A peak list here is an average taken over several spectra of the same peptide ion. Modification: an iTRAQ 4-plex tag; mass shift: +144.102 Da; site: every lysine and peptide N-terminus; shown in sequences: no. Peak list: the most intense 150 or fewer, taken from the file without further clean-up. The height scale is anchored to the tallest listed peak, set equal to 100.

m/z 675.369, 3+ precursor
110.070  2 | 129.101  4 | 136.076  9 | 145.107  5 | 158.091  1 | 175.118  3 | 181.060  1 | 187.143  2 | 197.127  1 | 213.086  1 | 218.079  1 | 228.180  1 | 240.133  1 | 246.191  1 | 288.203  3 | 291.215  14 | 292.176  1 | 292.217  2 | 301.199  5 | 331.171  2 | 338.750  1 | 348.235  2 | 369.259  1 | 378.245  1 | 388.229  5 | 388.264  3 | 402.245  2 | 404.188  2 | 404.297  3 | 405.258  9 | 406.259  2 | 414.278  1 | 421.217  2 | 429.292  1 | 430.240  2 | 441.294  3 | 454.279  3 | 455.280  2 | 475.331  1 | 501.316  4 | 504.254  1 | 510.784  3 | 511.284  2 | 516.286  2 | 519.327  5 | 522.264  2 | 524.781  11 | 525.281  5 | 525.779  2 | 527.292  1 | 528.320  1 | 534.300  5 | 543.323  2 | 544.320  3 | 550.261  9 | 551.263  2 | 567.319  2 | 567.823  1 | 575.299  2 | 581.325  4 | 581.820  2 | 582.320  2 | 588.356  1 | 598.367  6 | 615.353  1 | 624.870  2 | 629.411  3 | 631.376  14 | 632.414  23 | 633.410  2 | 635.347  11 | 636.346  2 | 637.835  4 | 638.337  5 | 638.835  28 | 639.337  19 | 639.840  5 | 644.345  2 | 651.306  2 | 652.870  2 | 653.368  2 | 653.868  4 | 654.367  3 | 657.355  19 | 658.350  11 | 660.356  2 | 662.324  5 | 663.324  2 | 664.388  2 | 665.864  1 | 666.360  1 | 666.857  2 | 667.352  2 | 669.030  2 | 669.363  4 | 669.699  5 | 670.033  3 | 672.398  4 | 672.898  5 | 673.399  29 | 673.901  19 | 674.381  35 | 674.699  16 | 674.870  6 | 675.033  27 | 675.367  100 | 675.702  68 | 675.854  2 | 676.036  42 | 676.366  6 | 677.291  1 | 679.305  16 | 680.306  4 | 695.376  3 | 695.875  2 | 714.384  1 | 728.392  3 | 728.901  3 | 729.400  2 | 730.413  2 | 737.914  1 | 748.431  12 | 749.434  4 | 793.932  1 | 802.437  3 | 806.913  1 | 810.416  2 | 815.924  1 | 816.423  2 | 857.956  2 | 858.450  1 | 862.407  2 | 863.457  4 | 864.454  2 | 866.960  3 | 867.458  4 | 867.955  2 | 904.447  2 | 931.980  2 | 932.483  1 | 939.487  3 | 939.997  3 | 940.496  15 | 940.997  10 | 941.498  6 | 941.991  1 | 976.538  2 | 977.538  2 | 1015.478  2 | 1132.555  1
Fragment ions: {"675.367": "precursor^3", "675.702": "precursor^3 13C", "676.036": "precursor^3 13C2", "673.399": "y9^2", "638.835": "b8^2", "639.337": "b8^2 13C", "673.901": "y9^2 13C", "679.305": "b4", "291.215": "y1", "748.431": "y5", "524.781": "b6^2", "635.347": "y4", "405.258": "y2", "550.261": "b3", "676.366": "precursor^3 13C3", "598.367": "internal PKLD", "639.840": "b8^2 13C2", "145.107": "whole tag", "388.229": "y2-NH3", "525.281": "b6^2 13C", "669.699": "precursor-H2O^3 13C", "534.300": "y3", "749.434": "y5 13C", "680.306": "b4 13C", "863.457": "y6", "669.363": "precursor-H2O^3", "867.458": "y12^2 13C", "581.325": "b7^2", "501.316": "internal KLD", "802.437": "y11^2", "695.376": "b9^2", "866.960": "y12^2", "670.033": "precursor-H2O^3 13C2", "810.416": "b11^2", "292.217": "y1 13C", "976.538": "y7", "581.820": "b7^2 13C", "636.346": "y4 13C", "624.870": "y8^2", "651.306": "a4", "551.263": "b3 13C", "516.286": "y3-H2O", "695.875": "b9^2 13C", "421.217": "b2", "664.388": "y9-H2O^2", "522.264": "a3", "582.320": "b7^2 13C2", "857.956": "y12-H2O^2", "867.955": "y12^2 13C2", "864.454": "y6 13C", "977.538": "y7 13C", "730.413": "y5-H2O", "525.779": "b6^2 13C2", "406.259": "y2 13C", "793.932": "y11-NH3^2", "292.176": "b1", "737.914": "y10^2", "858.450": "y12-H2O^2 13C"}
Hits:
1) FEEEPKLDLTENK, 99%
Mods: only the fixed ones; Matched intensity: 59%; Stretches of unproven order: none

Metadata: The sample was prepared from Plasmodium falciparum. How were the ions fragmented? By HCD.